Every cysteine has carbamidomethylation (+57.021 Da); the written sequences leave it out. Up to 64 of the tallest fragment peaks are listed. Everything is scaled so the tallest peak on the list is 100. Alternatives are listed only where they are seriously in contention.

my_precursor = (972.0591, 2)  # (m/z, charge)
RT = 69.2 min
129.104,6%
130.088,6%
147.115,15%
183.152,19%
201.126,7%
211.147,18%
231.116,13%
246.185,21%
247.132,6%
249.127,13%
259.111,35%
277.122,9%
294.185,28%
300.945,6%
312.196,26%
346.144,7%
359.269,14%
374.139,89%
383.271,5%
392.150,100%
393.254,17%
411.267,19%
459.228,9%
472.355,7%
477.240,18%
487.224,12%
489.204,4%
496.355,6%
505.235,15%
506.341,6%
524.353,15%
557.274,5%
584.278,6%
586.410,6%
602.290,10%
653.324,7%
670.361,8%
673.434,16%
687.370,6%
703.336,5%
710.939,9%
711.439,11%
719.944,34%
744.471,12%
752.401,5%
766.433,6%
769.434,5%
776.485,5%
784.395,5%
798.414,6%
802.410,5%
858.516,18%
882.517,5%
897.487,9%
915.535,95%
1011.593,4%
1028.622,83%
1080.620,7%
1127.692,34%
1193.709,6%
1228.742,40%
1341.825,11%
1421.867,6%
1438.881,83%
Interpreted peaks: y1-H2O 129.104; y1-NH3 130.088; y1 147.115; int(LP-CO) 183.152; int(TV) 201.126; int(LP) 211.147; y2 246.185; a2 249.127; b2-H2O 259.111; b2 277.122; int(PLT-H2O) 294.185; int(PLT) 312.196; y3 359.269; b3-H2O 374.139; b3 392.150; int(PLTV) 411.267; y4 472.355; a4 477.240; b4-H2O 487.224; b4 505.235; int(PLTVL) 524.353; b5-H2O 584.278; b5 602.290; y6 673.434; y14-H2O++ 710.939; y14-H2O++ 13C 711.439; y14++ 719.944; y7 744.471; y15++ 776.485; b7-H2O 798.414; y8 858.516; b8-H2O 897.487; y9 915.535; y10-NH3 1011.593; y10 1028.622; y11 1127.692; y12 1228.742; y13 1341.825; y14 1438.881
First choice: EFDLPLTVLGNASNLIVK, probability 0.99
Modified residues: none
Error: +13.4 ppm
Share of listed intensity explained: 86%
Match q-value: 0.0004
Protein: UDP-N-acetylenolpyruvoylglucosamine reductase (murB, A0A2R8A315)
Taxon: Carnobacterium divergens
Observed mass: 1942.104 Da
Order not fixed by the main ion series: E1-F2, S13-N14

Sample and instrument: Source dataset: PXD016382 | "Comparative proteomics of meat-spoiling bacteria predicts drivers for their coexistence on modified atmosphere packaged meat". The sample: material: bacterial cells; medium: meat simulation medium; time: exponential growth phase. The digestion used trypsin. Measured on Q Exactive HF-X (HCD).